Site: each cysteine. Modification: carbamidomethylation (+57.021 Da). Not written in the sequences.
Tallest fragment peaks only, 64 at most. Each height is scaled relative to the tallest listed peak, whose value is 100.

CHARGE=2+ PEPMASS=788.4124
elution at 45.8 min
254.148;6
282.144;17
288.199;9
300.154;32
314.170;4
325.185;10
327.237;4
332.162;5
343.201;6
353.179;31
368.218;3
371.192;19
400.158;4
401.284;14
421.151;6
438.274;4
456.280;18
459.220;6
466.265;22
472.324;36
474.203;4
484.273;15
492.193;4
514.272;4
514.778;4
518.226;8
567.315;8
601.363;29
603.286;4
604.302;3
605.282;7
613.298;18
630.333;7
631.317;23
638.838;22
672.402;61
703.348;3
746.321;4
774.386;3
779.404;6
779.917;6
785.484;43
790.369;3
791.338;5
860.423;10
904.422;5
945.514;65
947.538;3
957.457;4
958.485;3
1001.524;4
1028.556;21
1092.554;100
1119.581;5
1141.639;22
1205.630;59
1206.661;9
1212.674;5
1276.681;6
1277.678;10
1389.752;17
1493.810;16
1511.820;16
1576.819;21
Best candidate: EGLALM[Oxidation]CLAEALLR (prob. 0.99)
Calculated mass: 1574.8160 Da
Intensity explained: 79%
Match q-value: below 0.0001
Source protein: Bifunctional protein PutA (putA, A0A0H3C5Q1)
Taxon: Caulobacter vibrioides
Peak assignments: y9 (1092.55), y8 (945.51), y6 (672.40), y10 (1205.63), y7 (785.48), y4 (472.32), b3 (300.15), b4-H2O (353.18), y5 (601.36), b6 (631.32), y10-CH4SO (1141.64), b5-H2O (466.27), y11 2+ (638.84), y9-CH4SO (1028.56), b4 (371.19), a5 (456.28), b6-H2O (613.30), b3-H2O (282.14), y12 (1389.75), b5 (484.27), y3 (401.28), y2 (288.20), b6-CH4SO (567.32), y11-NH3 2+ (630.33), y11 (1276.68), precursor-H2O 2+ (779.40), b7 (791.34), int. ALM[Oxidation] (332.16), y11-CH4SO (1212.67), b8 (904.42), int. LAE (314.17), int. ALM[Oxidation]C (492.19), int. CLAE (474.20), b9-H2O (957.46)

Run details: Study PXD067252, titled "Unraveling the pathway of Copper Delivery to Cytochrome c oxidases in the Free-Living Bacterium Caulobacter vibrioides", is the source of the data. The material is from Caulobacter vibrioides NA1000. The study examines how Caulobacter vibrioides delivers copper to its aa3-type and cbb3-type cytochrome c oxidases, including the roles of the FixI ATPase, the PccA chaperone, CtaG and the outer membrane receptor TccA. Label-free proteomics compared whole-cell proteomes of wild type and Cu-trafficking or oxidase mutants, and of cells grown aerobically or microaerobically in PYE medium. Conditions of this sample: strain: NA1000; material: whole cells. Digest: trypsin. Mass spectrometer: timsTOF Pro.